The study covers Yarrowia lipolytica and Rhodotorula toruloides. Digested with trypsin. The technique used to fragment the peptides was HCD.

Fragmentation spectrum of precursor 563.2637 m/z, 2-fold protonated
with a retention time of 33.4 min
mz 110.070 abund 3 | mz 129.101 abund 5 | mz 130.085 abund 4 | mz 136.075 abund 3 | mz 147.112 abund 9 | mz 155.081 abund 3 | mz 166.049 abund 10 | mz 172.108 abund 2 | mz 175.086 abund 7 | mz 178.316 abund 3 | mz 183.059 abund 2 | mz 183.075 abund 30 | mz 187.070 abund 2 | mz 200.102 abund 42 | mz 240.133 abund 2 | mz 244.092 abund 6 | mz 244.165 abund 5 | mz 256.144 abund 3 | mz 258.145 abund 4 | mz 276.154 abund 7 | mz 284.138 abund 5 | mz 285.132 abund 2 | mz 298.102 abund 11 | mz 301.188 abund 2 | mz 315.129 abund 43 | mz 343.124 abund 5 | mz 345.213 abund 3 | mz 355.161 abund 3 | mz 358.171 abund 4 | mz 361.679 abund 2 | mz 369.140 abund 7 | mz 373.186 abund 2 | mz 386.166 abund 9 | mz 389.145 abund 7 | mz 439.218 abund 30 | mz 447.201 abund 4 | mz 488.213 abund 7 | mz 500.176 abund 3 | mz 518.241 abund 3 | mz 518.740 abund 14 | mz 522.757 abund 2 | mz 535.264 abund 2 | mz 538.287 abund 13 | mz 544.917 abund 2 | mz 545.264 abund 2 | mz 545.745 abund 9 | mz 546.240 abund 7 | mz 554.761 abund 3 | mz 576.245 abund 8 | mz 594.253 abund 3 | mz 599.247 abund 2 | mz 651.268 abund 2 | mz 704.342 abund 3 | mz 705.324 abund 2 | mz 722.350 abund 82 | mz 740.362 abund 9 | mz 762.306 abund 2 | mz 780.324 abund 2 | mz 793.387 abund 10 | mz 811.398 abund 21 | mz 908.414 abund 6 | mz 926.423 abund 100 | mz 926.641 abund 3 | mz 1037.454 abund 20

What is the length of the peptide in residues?
It contains 9 residues.

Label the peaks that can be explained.
y1 (147.112), y2 (276.154), y3 (439.218), y4 (538.287), y5 (740.362), y6 (811.398), y7 (926.423), b2 (200.102), b3 (315.129), b4 (386.166), y1-H2O (129.101), y1-NH3 (130.085), y2-H2O (258.145), y5-H2O (722.350), y5-H2O++ (361.679), y6-H2O (793.387), y7-H2O (908.414), y8-NH3 (1037.454), y8-H2O++ (518.740), b2-NH3 (183.075), b3-NH3 (298.102), b4-NH3 (369.140), a2 (172.108), a4 (358.171), internal DA (187.070), internal QD (244.092), internal AW(ox)V (373.186), internal DAW(ox) (389.145), internal DAW(ox)V (488.213), internal W(ox)VYE (594.253), Imm-Y (136.075)

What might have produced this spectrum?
{"AQDAW(ox)VYEK": "90%"}

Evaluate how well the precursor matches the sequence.
m/z calculated: 563.2642. Resulting error: -0.9 ppm.

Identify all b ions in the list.
b2, b3 and b4.